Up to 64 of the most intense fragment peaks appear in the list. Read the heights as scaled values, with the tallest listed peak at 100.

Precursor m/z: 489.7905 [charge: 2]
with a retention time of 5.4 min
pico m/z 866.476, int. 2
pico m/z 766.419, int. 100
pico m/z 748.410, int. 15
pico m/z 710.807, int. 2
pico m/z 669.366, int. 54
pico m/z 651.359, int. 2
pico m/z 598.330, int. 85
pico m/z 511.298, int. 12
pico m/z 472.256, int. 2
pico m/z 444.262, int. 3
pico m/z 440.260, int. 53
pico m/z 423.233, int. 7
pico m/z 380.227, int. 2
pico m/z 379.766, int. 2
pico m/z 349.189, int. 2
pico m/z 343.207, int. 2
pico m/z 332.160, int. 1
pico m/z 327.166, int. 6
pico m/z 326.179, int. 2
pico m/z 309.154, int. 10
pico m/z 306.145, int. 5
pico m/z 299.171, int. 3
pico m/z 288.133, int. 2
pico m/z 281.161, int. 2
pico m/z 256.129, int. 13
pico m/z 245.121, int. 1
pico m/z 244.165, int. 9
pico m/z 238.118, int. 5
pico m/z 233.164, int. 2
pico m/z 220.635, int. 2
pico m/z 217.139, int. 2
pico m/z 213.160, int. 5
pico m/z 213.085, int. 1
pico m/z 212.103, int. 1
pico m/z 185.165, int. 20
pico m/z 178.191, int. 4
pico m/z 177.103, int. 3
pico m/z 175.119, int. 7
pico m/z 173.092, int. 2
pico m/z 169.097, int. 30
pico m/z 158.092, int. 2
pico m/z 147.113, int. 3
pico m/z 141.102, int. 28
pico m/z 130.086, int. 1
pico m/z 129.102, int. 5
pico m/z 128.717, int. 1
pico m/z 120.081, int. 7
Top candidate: LVPASAPPAR
Estimated confidence: firm, 99%
Mods: none
Molecular formula: C44H75N13O12
Monoisotopic mass: 977.5658 Da
Matched intensity: 84%
Cleavages seen: 7 of 9
Precursor neutral mass: 977.566 Da
Residues whose order the peaks leave open: L1-V2, P8-A9
Peaks accounted for: 141.102 = int(PA-CO), 158.092 = y1-NH3, 169.097 = int(PA), 175.119 = y1, 185.165 = a2, 213.160 = b2, 238.118 = int(PAS-H2O), 256.129 = int(PAS), 326.179 = y3-NH3, 327.166 = int(PASA), 343.207 = y3, 423.233 = y4-NH3, 440.260 = y4, 511.298 = y5, 598.330 = y6, 651.359 = y7-H2O, 669.366 = y7, 748.410 = y8-H2O, 766.419 = y8

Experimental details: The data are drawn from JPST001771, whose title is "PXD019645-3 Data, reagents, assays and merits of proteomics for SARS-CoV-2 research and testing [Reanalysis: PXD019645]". Conditions of this sample: material: cells. Cleavage enzyme: trypsin. Tandem mass spectra were obtained on Orbitrap Fusion Lumos.